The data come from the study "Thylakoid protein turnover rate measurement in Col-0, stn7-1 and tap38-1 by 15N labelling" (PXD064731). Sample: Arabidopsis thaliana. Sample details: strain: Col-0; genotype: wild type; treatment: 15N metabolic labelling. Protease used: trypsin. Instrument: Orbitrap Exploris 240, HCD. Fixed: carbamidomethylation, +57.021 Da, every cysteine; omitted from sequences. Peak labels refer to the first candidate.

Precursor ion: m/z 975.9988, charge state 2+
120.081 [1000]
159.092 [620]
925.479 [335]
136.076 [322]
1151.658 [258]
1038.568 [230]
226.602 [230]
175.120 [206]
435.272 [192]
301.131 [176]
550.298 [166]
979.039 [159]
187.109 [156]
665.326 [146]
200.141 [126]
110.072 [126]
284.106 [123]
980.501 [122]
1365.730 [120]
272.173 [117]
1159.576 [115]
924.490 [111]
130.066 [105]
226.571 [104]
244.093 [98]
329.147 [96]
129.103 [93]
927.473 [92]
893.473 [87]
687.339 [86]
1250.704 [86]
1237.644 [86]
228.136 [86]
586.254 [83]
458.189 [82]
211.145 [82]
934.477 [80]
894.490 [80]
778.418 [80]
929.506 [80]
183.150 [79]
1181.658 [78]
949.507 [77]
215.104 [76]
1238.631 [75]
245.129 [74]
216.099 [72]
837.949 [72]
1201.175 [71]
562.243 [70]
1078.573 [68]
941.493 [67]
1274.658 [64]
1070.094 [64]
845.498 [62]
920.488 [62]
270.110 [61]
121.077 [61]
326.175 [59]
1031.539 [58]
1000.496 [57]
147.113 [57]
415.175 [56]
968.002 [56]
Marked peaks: y1 +R = 175.120 | y3 +IF = 435.272 | y4 +N[+0.9840] = 550.298 | y5 +D = 665.326 | y6 +I = 778.418 | y7 +F = 925.479 | y8 +L = 1038.568 | y9 +L = 1151.658 | y10 +V = 1250.704 | y11 +D = 1365.730 | b2 +DV = 215.104 | b3 +N = 329.147 | b4 +E = 458.189 | b5 +Q = 586.254 | a2 = 187.109 | immonium F = 120.081
Plausible peptides:
* DVNEQDVLLFIDN[+0.9840]IFR (99%)
Modifications: deamidation on N13 | Formula: C88H135N21O29 | Theoretical neutral mass: 1949.9735 Da | Precursor mass error: +4.9 ppm | Share of listed intensity explained: 40% | Backbone bonds with an ion: 13 of 15 | Protein: ATP synthase subunit beta, chloroplastic (atpB, P19366) | Protein positions: 262-277 | Neutral mass: 1949.983 Da | Residues whose order the peaks leave open: D1-V2, I14-F15